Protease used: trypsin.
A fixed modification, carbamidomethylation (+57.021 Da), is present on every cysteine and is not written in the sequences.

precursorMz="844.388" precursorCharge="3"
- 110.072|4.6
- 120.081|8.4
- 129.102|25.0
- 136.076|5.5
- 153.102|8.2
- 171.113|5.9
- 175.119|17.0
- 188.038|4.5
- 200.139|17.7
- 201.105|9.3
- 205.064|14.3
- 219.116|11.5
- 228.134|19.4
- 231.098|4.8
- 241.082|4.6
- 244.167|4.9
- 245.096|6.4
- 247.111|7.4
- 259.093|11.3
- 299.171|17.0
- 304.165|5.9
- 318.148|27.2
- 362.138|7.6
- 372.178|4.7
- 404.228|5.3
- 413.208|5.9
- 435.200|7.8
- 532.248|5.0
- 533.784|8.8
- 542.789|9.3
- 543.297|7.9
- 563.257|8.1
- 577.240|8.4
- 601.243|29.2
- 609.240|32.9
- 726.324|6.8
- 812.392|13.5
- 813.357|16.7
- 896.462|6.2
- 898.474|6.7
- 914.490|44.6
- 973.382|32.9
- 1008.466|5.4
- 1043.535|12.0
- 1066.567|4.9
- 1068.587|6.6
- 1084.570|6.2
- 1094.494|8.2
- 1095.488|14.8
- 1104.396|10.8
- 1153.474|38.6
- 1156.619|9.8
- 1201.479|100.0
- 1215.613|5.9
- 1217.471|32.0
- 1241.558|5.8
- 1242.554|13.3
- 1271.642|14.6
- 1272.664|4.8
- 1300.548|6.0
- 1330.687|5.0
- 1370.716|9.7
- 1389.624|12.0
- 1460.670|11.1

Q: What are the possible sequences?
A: EEIKPVM[+15.9949]ALGM[+15.9949]VPMCSYQMER, 90%; or EEIKPVM[+15.9949]ALGMVPM[+15.9949]CSYQMER, 5%
These differ only in where the modification sits.

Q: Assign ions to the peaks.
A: 175.12 (y1+) | 304.17 (y2+) | 435.20 (y3+) | 563.26 (y4+) | 726.32 (y5+) | 813.36 (y6+) | 973.38 (y7+) | 1201.48 (y9+) | 601.24 (y9++) | 1300.55 (y10+) | 259.09 (b2+) | 372.18 (b3+) | 1084.57 (b10+) | 542.79 (b10++) | 241.08 (b2-H2O+) | 413.21 (b7-H2O++) | 896.46 (b8-H2O+) | 1066.57 (b10-H2O+) | 533.78 (b10-H2O++) | 231.10 (a2+) | 318.15 (int VM[+15.9949]A) | 136.08 (imm(Y))
Likely interfering peptide: NIAFFSTNCVEGTAR/2 at m/z 843.90, with 228.13 (b2+) | 299.17 (b3+) | 404.23 (y4+) | 1094.49 (y10+) | 1241.56 (y11+)